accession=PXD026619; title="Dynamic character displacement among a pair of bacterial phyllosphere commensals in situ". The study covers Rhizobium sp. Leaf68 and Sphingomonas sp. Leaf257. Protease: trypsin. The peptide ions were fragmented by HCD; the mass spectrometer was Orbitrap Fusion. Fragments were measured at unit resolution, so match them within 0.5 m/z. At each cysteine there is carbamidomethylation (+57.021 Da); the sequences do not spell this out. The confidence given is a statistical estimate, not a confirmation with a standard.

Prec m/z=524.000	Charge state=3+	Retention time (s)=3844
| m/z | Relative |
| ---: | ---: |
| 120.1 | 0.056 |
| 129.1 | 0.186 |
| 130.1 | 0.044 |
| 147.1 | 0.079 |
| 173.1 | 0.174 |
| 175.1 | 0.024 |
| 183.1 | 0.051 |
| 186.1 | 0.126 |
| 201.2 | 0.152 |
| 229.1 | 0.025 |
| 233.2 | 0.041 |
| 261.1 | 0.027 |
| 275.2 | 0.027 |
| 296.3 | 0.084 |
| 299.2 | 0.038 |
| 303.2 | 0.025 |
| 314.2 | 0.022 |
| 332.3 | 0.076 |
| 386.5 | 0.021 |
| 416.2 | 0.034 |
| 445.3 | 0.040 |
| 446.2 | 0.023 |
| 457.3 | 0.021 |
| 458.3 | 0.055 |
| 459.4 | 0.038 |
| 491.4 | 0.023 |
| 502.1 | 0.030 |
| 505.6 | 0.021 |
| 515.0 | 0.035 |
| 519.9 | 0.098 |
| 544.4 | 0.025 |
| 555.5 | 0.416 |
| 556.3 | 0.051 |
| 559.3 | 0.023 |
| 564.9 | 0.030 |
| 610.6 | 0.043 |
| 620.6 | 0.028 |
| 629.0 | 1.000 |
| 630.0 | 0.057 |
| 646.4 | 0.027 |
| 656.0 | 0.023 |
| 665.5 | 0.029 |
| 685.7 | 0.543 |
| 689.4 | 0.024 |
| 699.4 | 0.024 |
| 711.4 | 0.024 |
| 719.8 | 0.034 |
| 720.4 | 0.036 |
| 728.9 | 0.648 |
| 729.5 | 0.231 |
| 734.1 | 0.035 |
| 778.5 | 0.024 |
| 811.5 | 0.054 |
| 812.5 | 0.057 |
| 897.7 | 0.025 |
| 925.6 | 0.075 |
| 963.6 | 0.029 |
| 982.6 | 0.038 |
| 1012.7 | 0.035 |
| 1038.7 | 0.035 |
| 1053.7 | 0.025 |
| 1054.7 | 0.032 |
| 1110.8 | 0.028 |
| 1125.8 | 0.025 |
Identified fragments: 147.1 -> y1 +K; 275.2 -> y2 +K; 332.3 -> y3 +G; 445.3 -> y4 +I; 811.5 -> y8; 1038.7 -> y10 +AR; 519.9 -> y10 2+; 555.5 -> y11 2+ +A; 629.0 -> y12 2+ +F; 685.7 -> y13 2+ +I; 728.9 -> y14 2+ +S; 201.2 -> b2 +IS; 1012.7 -> b10; 1125.8 -> b11 +I; 129.1 -> y1-H2O; 296.3 -> b3-H2O; 173.1 -> a2; 120.1 -> imm F
Candidate: ISIFAARPGVIIGKK (0.99)
PTMs: none
Formula: C74H128N20O17
Calculated monoisotopic mass: 1568.9766 Da
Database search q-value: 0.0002
Source protein: 30S ribosomal protein S3 (rpsC, A0ABU5LVW4)
Protein positions: 66-80
Neutral mass: 1568.978 Da